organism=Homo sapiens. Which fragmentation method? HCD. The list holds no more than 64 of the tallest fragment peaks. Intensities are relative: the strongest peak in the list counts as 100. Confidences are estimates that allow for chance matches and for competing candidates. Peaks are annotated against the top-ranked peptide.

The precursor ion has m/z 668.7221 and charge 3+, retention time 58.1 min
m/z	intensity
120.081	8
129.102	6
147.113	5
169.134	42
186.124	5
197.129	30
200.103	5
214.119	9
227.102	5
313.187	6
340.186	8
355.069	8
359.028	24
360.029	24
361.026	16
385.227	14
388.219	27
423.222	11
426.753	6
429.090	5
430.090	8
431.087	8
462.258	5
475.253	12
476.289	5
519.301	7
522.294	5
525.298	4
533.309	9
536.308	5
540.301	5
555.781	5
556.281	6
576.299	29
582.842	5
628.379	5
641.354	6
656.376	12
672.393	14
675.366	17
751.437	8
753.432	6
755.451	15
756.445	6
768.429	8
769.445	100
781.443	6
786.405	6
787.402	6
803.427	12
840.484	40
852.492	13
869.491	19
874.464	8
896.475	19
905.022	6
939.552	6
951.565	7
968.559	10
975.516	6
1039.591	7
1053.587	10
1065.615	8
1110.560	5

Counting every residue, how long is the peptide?
Residues: 19.

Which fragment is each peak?
* 120.081 = F immonium
* 129.102 = y1-H2O
* 147.113 = y1
* 169.134 = a2
* 186.124 = internal-VN-CO
* 197.129 = b2
* 214.119 = internal-VN
* 313.187 = internal-PKS
* 385.227 = y7^2+
* 423.222 = internal-PPLD
* 426.753 = b8^2+
* 462.258 = y4
* 476.289 = b9^2+
* 533.309 = b10^2+
* 536.308 = internal-PPLDL
* 582.842 = b11^2+
* 656.376 = internal-PKSPFV
* 672.393 = y6
* 751.437 = y7-H2O
* 753.432 = b7
* 769.445 = y7
* 840.484 = y8
* 852.492 = b8
* 939.552 = y9
* 951.565 = b9
* 1053.587 = y10
* 1065.615 = b10

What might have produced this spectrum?
* PVPKSPFVVNVAPPLDLSK (very high)

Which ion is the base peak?
The ion observed at m/z 769.445 is y7. It represents the last 7 residues (PPLDLSK), charge 1+.